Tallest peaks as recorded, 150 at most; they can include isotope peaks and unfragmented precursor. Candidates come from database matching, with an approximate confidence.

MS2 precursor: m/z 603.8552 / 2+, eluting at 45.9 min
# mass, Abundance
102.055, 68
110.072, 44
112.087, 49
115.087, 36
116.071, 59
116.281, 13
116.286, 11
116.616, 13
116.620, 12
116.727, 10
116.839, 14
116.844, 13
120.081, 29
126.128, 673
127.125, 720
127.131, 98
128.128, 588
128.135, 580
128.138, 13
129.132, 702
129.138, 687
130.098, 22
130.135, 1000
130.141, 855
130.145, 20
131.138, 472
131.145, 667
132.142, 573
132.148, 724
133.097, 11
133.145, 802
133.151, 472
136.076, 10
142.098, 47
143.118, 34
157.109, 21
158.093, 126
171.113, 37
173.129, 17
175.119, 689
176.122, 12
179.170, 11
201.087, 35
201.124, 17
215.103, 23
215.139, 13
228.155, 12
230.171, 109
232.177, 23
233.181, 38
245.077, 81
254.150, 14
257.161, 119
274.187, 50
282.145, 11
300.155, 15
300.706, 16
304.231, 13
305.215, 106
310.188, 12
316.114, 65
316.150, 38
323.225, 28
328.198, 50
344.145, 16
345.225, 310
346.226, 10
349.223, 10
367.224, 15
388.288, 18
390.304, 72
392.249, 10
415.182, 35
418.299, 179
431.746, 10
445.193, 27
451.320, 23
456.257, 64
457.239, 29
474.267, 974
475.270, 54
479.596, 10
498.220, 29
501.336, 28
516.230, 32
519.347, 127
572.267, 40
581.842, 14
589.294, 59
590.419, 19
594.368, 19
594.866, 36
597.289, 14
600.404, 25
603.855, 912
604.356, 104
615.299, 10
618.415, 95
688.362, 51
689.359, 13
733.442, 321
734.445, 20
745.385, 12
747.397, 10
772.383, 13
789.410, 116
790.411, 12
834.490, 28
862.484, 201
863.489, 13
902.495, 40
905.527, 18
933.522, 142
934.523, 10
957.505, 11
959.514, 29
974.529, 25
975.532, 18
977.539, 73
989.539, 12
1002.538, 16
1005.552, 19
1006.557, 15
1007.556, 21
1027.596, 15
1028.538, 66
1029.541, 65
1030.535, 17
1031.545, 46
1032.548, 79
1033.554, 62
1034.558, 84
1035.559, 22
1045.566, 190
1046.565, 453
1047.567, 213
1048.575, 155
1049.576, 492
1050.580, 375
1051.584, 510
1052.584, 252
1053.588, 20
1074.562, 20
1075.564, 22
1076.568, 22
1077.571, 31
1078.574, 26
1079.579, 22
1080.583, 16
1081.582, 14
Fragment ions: y1 +R = 175.119, y2 +V = 274.187, y3 +A = 345.225, y4 +E = 474.267, y5 +D = 589.294, y6 +V = 688.362, y7 +T = 789.410, b1 +(+304.21)-L = 418.299, b2 +T = 519.347, b3 +V = 618.415, b4 +D = 733.442, b5 +E = 862.484, b6 +A = 933.522, y1-H2O = 157.109, y1-NH3 = 158.093, y2-NH3 = 257.161, y3-NH3 = 328.198, y4-H2O = 456.257, y4-NH3 = 457.239, y5-NH3 = 572.267, y7-NH3 = 772.383, b2-H2O = 501.336, b3-H2O = 600.404, a1 = 390.304, a3 = 590.419, a5 = 834.490, a6 = 905.527, prec++ = 603.855, internal AV-CO = 143.118, internal AV = 171.113, internal TV-CO = 173.129, internal EA = 201.087, internal TV = 201.124, internal VD = 215.103, internal DE = 245.077, internal EAV-H2O = 282.145, internal EAV = 300.155, internal DEA = 316.114, internal TVD = 316.150, internal VDE = 344.145, internal VDEA = 415.182, internal TVDE = 445.193, imm(E) = 102.055, imm(R-NH3) = 112.087, intact tag = 305.215, reporter ion = 126.128, reporter ion = 127.125, reporter ion = 127.131, reporter ion = 128.128, reporter ion = 128.135, reporter ion = 128.138, reporter ion = 129.132, reporter ion = 129.138, reporter ion = 130.135, reporter ion = 130.141, reporter ion = 130.145, reporter ion = 131.138, reporter ion = 131.145, reporter ion = 132.142, reporter ion = 132.148, reporter ion = 133.145, reporter ion = 133.151, y1 isotope = 176.122, y3 isotope = 346.226, y4 isotope = 475.270, prec++ isotope = 604.356, b4 isotope = 734.445, y7 isotope = 790.411, b5 isotope = 863.489, b6 isotope = 934.523
Proposed sequence: (+304.21)-LTVDEAVR
Chance of being right: 99%
Elemental formula: C46[13C]7H92N12[15N]2O17
Calculated mass: 1205.6940 Da
Error: +1.5 ppm
Explained intensity: 77%
Protein's organism: Homo sapiens
Observed mass: 1205.696 Da

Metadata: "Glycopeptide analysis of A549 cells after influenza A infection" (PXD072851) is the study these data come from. Cells lysed in strong lysis buffer, trypsin digestion, TMT labelling, glycopeptide enrichment with phenylboronic acid beads (glyco proteome), off-line pre-fractionation, nano-LC-MS/MS on Orbitrap (Q Exactive Plus / Exploris 480). Conditions of this sample: organism: Homo sapiens; influenza A virus; strain: A549; material: cells; fraction: F14. The digesting enzyme was trypsin. Tandem mass spectra were obtained by HCD.